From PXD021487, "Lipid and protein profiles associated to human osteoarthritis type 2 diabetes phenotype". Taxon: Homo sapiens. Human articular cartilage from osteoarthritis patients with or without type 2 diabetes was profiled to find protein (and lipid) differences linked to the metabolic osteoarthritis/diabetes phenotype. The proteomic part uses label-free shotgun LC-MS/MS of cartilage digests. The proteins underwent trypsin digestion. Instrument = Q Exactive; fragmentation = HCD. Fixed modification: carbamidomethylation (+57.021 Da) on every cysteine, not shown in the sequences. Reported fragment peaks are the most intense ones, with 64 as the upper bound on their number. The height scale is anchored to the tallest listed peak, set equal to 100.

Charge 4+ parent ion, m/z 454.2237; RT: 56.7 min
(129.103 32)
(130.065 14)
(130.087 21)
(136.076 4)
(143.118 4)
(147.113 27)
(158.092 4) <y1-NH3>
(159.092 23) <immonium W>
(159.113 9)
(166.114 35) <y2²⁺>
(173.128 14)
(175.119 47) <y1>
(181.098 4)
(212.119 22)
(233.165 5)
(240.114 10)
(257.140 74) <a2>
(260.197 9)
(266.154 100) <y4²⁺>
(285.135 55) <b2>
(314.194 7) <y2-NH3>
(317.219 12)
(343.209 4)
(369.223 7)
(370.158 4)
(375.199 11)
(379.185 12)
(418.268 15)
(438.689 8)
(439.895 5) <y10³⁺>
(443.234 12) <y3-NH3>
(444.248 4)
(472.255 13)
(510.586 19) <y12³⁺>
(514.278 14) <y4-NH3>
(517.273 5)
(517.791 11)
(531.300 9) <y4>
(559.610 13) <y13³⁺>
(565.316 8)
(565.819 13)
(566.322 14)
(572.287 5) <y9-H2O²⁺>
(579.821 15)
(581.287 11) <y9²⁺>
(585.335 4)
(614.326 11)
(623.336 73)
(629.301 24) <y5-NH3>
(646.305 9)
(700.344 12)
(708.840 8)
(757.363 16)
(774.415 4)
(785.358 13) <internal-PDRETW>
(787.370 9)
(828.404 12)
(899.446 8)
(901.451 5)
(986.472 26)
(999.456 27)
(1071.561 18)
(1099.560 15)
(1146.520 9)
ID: HFPDRETWVDAERR [near certain, 99%]
Modifications: none | Chemical formula: C79H116N26O24 | Calculated mass: 1812.8656 Da | Backbone bonds with an ion: 7 of 13 | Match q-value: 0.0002 | Source protein: Aggrecan core protein (ACAN, P16112) | Precursor neutral mass: 1812.866 Da